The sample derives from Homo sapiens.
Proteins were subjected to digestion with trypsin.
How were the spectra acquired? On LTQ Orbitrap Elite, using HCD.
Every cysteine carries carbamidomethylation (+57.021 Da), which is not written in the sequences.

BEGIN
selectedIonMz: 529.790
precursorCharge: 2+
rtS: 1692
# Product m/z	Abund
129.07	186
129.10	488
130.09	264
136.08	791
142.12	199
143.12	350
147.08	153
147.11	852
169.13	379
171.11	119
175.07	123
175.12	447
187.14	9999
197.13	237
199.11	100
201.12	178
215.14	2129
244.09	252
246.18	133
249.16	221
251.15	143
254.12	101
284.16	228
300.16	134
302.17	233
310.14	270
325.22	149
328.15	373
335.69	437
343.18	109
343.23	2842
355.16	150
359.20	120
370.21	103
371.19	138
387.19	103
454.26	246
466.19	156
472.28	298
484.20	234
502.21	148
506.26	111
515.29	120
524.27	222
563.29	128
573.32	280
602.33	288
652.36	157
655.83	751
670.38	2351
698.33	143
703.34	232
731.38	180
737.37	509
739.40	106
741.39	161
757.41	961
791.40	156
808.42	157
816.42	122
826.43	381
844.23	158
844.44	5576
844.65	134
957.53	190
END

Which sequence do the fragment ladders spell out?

Since the precursor at m/z 529.790 has charge 2+, its neutral mass is 1057.565 Da.

y series, read from the C-terminus, beginning at water plus a proton (19.018):
y1 147.11: +128.09 = K
y2 246.18: +99.07 = V
y3 343.23: +97.05 = P
y4 472.28: +129.05 = E
y5 573.32: +101.04 = T
y6 670.38: +97.06 = P
y7 757.41: +87.03 = S
y8 844.44: +87.03 = S
y9 957.53: +113.09 = L/I
Going from the last y ion to the whole peptide (MH+): 101.04 = T

b ions read from the N-terminal end; the starting point is a proton (1.007):
b2 215.14: +214.13 = a gap that could be L/I + T
b3 302.17: +87.03 = S

The matched peptide is TLSSPTEPVK, calculated mass 1057.566 Da. The steps do not tell L from I, so the letters chosen there are not shown by the ladders.

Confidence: 99%
Labelled peaks:
129.10: y_1-H2O+
130.09: y_1-NH3+
147.08: SS-CO internal
147.11: y_1+
171.11: PT-CO internal
175.07: SS internal
187.14: a_2+
197.13: b_2-H2O+
199.11: PT internal
201.12: LS internal
215.14: b_2+
246.18: y_2+
284.16: b_3-H2O+
302.17: b_3+
310.14: PTE-H2O internal
325.22: y_3-H2O+
328.15: PTE internal
335.69: y_6++
343.23: y_3+
370.21: y_7-H2O++
371.19: b_4-H2O+
454.26: y_4-H2O+
472.28: y_4+
524.27: PTEPV internal
573.32: y_5+
652.36: y_6-H2O+
670.38: y_6+
698.33: b_7-H2O+
739.40: y_7-H2O+
757.41: y_7+
826.43: y_8-H2O+
844.44: y_8+
957.53: y_9+